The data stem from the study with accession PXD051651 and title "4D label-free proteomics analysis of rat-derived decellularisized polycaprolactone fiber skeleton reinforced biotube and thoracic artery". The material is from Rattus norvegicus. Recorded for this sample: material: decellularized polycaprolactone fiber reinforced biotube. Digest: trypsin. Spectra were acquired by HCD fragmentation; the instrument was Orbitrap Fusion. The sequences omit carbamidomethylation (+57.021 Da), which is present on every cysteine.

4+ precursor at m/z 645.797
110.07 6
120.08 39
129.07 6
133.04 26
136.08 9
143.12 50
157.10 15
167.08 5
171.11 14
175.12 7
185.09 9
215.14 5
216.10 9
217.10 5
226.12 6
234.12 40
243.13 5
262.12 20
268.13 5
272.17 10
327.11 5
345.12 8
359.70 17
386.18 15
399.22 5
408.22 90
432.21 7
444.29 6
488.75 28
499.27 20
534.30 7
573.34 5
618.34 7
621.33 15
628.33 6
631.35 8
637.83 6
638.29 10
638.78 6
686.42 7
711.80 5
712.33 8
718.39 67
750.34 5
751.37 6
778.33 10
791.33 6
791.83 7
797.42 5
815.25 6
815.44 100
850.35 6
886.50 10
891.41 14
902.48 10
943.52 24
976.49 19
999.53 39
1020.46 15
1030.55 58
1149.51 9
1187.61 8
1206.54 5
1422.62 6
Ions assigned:
* 175.12 = y1+ +R
* 272.17 = y2+ +P
* 534.30 = y4+ +YV
* 621.33 = y5+ +S
* 718.39 = y6+ +P
* 359.70 = y6++
* 815.44 = y7+ +P
* 408.22 = y7++
* 902.48 = y8+ +S
* 999.53 = y9+ +P
* 171.11 = b2+ +GI
* 778.33 = b6+
* 891.41 = b7+ +L
* 1020.46 = b8+ +E
* 1149.51 = b9+ +E
* 1206.54 = b10+ +G
* 791.33 = b13++ +SQC
* 797.42 = y7-H2O+
* 399.22 = y7-H2O++
* 143.12 = a2+
* 750.34 = a6+
* 157.10 = int. PS-CO
* 167.08 = int. PS-H2O
* 185.09 = int. PS
* 215.14 = int. LE-CO
* 216.10 = int. SQ
* 243.13 = int. LE
* 327.11 = int. CPS-H2O
* 345.12 = int. CPS
* 110.07 = immonium H
* 120.08 = immonium F
* 133.04 = immonium C(cam)
* 136.08 = immonium Y
* 791.83 = b13++ isotope
Leading candidate: GIFCHYLEEGSQCPSPPSYVPR
Match confidence: 99%
Mods: only the fixed ones
Calculated monoisotopic mass: 2579.1573 Da
Matched intensity: 64%
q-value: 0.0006
Observed mass: 2579.159 Da